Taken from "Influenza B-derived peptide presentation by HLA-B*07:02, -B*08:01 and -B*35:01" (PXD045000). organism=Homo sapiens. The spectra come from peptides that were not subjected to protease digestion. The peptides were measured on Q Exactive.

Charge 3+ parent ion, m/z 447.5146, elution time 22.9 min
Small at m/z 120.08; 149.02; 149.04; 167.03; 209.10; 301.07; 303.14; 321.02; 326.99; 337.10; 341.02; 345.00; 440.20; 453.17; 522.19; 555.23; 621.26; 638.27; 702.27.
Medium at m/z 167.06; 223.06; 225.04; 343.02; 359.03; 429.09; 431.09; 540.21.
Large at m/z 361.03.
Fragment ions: 303.14: y2, 440.20: y3, 555.23: y4, 702.27: y5, 209.10: b2, 453.17: b4, 540.21: b5, 638.27: y5-CH4SO, 522.19: b5-H2O, 621.26: b6-H2O, 120.08: imm. F
Call: HAEDSVM(+15.99)DHHF
ID confidence: highly likely
Mods: oxidation on M7 | Elemental formula: C56H77N17O20S | Monoisotopic mass: 1339.5251 Da | Precursor mass error: -2.4 ppm | Backbone bonds with an ion: 7 of 10 | Organism: Homo sapiens | Precursor neutral mass: 1339.522 Da | Order not shown by the fragments: H1-A2, E3-D4, H10-F11